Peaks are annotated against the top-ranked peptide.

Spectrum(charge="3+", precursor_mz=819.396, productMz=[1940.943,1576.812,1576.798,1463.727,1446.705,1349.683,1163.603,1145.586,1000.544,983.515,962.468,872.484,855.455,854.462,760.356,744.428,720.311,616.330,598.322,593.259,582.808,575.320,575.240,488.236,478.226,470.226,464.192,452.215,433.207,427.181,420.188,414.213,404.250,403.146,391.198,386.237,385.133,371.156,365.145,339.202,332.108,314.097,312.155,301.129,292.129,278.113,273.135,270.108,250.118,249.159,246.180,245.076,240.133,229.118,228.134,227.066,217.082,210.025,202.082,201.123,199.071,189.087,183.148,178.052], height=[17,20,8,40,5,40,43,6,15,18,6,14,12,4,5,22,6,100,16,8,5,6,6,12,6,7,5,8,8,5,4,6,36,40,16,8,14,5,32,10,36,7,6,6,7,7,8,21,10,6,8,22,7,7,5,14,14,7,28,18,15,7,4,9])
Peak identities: 246.18 y2, 404.25 y4, 616.33 y6, 744.43 y7, 872.48 y8, 1000.54 y9, 1163.60 y10, 1349.68 y11, 1463.73 y12, 1576.81 y13, 1940.94 y16, 403.15 b4, 386.24 y4-H2O, 598.32 y6-H2O, 855.46 y8-NH3, 983.52 y9-NH3, 1145.59 y10-H2O, 1446.71 y12-NH3, 962.47 y16-NH3++, 270.11 b3-H2O, 385.13 b4-H2O, 189.09 int(SQ(deam)-CO), 199.07 int(SQ(deam)-H2O), 201.12 int(IS), 202.08 int(SN), 217.08 int(SQ(deam)), 228.13 int(LN), 229.12 int(DI), 245.08 int(Q(deam)D), 250.12 int(NY-CO), 273.14 int(NW-CO), 278.11 int(NY), 292.13 int(YQ), 301.13 int(NW), 314.10 int(SQ(deam)D-H2O), 332.11 int(SQ(deam)D), 365.15 int(SNY), 371.16 int(PDGT), 391.20 int(NYL), 414.21 int(LNW), 420.19 int(YQQ), 464.19 int(NWY), 470.23 int(PDGTV), 478.23 int(ISNY)
Assignment: ASQ(deam)DISNYLNWYQQKPDGTVK (strong)
PTMs: deamidation on Q3; Monoisotopic mass: 2455.1656 Da

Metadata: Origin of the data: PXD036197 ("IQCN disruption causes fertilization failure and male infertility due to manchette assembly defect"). The sample analysed here came from Mus musculus. Conditions of this sample: strain: C57BL/6J; material: testis; time: 8 weeks of age; extract: calmodulin immunoprecipitation eluate. Digestion enzyme: trypsin. The mass spectrometer was Q Exactive HF. Processing: isotope clusters collapsed and converted to charge 1; other peaks left as measured.